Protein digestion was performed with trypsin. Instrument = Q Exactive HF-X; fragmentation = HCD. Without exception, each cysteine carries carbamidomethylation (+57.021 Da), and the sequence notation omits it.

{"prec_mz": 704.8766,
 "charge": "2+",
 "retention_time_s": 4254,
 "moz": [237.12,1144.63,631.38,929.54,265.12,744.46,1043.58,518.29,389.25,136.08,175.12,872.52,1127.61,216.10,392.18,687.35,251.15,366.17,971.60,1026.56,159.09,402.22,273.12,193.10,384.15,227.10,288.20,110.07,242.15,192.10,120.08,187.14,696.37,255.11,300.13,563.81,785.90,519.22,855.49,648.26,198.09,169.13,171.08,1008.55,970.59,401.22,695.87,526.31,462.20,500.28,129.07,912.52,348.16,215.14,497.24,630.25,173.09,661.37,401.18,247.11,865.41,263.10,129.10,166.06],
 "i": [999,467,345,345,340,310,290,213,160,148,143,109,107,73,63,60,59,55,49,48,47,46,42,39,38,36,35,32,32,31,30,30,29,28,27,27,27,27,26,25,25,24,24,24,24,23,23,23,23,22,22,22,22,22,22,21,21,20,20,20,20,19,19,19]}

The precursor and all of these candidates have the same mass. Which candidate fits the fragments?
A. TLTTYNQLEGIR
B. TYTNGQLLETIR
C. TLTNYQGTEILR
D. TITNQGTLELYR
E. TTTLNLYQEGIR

Pick B, TYTNGQLLETIR. A count of matched b and y ions gives 3 for A, 12 for B, 4 for C, 2 for D and 2 for E.

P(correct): 0.99
Identified fragments: Y immonium 136.08; y1 175.12; int(TI-CO) 187.14; int(TN-H2O) 198.09; int(TI) 215.14; int(TN) 216.10; a2 237.12; int(QL) 242.15; b2-H2O 247.11; int(TNG-H2O) 255.11; b2 265.12; int(TNG) 273.12; y2 288.20; int(NGQ) 300.13; b3-H2O 348.16; b3 366.17; y3 389.25; int(TNGQ) 401.18; b4-H2O 462.20; y4-H2O 500.28; y4 518.29; b5-H2O 519.22; y10-H2O²⁺ 563.81; y5 631.38; b6-NH3 648.26; precursor-H2O²⁺ 695.87; precursor-NH3²⁺ 696.37; y6 744.46; y7-NH3 855.49; y7 872.52; y8-NH3 912.52; y8 929.54; y9-NH3 1026.56; y9 1043.58; y10-NH3 1127.61; y10 1144.63